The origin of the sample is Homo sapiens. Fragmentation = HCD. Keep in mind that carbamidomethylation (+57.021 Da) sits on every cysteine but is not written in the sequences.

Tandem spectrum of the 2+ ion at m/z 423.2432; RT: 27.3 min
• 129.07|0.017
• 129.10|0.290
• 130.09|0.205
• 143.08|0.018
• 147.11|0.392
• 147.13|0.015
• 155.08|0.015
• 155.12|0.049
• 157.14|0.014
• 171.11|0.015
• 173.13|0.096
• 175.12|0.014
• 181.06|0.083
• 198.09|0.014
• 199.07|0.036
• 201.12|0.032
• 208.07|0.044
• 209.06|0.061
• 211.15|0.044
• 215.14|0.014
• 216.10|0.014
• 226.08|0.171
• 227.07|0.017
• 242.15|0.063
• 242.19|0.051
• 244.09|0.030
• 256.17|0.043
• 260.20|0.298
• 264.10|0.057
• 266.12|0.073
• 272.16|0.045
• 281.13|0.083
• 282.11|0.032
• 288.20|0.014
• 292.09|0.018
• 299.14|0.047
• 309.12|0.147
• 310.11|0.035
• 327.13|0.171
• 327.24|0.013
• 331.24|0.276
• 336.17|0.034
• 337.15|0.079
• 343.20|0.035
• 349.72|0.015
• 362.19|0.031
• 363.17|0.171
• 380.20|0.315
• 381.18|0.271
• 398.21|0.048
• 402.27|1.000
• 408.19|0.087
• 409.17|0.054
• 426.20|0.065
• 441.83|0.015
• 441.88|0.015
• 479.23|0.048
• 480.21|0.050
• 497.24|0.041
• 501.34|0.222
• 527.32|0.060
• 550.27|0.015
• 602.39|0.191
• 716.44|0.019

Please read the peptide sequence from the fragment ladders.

The 2+ precursor at m/z 423.2432 corresponds to a neutral mass of 844.472 Da.

Reading the y ions from the C-terminus, with water plus a proton (19.018) as the start:
y1 147.11: +128.09 = K
y2 260.20: +113.09 = L/I
y3 331.24: +71.04 = A
y4 402.27: +71.03 = A
y5 501.34: +99.07 = V
y6 602.39: +101.05 = T
y7 716.44: +114.05 = N
Last y ion to MH+: 129.04 = E

It matches ENTVAALK, which is 844.465 Da by calculation. Note that the steps do not separate L from I.

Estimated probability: 99%
What each peak is: 147.11: y1, 260.20: y2, 331.24: y3, 402.27: y4, 501.34: y5, 602.39: y6, 716.44: y7, 244.09: b2, 129.10: y1-H2O, 130.09: y1-NH3, 242.19: y2-H2O, 349.72: y7-H2O²⁺, 226.08: b2-H2O, 227.07: b2-NH3, 327.13: b3-H2O, 426.20: b4-H2O, 497.24: b5-H2O, 216.10: a2, 143.08: int(AA), 171.11: int(VA), 173.13: int(TV-CO), 201.12: int(TV), 242.15: int(VAA), 256.17: int(AAL), 272.16: int(TVA), 343.20: int(TVAA)